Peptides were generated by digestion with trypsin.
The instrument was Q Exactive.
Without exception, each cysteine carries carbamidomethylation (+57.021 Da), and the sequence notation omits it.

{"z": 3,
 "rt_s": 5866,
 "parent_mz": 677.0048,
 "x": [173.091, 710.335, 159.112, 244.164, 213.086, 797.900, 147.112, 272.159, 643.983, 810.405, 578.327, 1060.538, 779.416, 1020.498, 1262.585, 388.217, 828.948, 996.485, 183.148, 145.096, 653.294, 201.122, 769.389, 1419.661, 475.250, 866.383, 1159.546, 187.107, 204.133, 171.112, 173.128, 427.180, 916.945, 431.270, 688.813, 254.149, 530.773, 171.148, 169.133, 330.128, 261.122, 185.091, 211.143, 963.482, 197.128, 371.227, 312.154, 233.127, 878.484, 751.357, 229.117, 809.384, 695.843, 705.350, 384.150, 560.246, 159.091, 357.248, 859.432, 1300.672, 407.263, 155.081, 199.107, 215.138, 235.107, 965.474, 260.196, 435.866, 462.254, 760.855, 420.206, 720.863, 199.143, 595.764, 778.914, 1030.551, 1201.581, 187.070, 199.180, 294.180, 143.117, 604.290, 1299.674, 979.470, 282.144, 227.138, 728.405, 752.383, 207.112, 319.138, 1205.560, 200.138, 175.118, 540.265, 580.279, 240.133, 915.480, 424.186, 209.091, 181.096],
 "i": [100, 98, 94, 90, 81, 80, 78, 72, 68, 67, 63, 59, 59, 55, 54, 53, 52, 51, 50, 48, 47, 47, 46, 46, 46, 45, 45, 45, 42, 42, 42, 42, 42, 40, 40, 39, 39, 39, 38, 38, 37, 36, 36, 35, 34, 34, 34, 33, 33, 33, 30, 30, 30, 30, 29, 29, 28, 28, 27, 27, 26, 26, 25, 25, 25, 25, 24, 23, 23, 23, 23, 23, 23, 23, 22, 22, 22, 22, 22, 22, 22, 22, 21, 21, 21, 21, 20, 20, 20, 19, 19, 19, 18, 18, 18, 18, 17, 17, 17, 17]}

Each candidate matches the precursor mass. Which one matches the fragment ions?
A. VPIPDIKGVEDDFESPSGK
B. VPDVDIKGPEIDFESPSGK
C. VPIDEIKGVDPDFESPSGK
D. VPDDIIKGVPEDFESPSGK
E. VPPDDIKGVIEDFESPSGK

Candidate B.

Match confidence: good
Peak identities: y1 (147.112) | a2 (169.133) | y2-NH3 (187.107) | b2 (197.128) | y2 (204.133) | b3 (312.154) | internal DVD (330.128) | y4 (388.217) | internal PDVD (427.180) | y5 (475.250) | internal PDVDI (540.265) | y6 (604.290) | y18+++ (643.983) | y13++ (695.843) | y7 (751.357) | y14++ (752.383) | y16++ (859.432) | y8 (866.383) | y17++ (916.945) | y18++ (965.474) | y9 (979.470) | y11 (1205.560) | y12 (1262.585)
Probably mixed in: EGIDPTPYYWYTDQRK/3 at m/z 677.99, with b2 (187.070) | y3 (431.270) | b7 (710.335) | y6 (810.405) | y7 (996.485) | y8 (1159.546) | y10 (1419.661)